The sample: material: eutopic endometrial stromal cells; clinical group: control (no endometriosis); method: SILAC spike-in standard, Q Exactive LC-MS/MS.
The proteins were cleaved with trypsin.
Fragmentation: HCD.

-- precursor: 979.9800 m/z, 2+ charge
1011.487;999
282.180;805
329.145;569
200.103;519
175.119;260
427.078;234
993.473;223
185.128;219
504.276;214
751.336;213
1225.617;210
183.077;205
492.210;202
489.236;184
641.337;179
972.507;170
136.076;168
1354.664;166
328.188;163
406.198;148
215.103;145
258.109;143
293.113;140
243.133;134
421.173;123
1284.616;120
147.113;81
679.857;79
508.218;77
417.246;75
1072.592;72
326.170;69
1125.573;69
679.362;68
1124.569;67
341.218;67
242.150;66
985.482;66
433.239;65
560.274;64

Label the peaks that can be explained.
147.113 [y1 +K], 417.246 [y4 +GVN], 504.276 [y5 +S], 641.337 [y6 +H], 1011.487 [y10], 1124.569 [y11 +L], 1225.617 [y12 +T], 1354.664 [y13 +E], 200.103 [b2 +AQ], 329.145 [b3 +E], 492.210 [b4 +Y], 993.473 [y10-H2O], 183.077 [b2-NH3], 243.133 [int(LE)], 258.109 [int(QE)], 293.113 [int(EY)], 406.198 [int(EYL)], 421.173 [int(QEY)], 508.218 [int(PSGEH)], 136.076 [imm Y], 1125.573 [y11 M+1]

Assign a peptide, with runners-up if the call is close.
AQEYLETLPSGEHSGVNK
Posterior probability: 0.99

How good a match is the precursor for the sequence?
The expected m/z is 979.9763, making the error +3.7 ppm.

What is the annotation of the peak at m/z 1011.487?
At m/z 1011.487: y10, corresponding to the last 10 residues (PSGEHSGVNK), charge 1+.

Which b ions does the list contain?
b2, b3 and b4.

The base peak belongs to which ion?
m/z 1011.487 is y10: the last 10 residues (PSGEHSGVNK), charge 1+.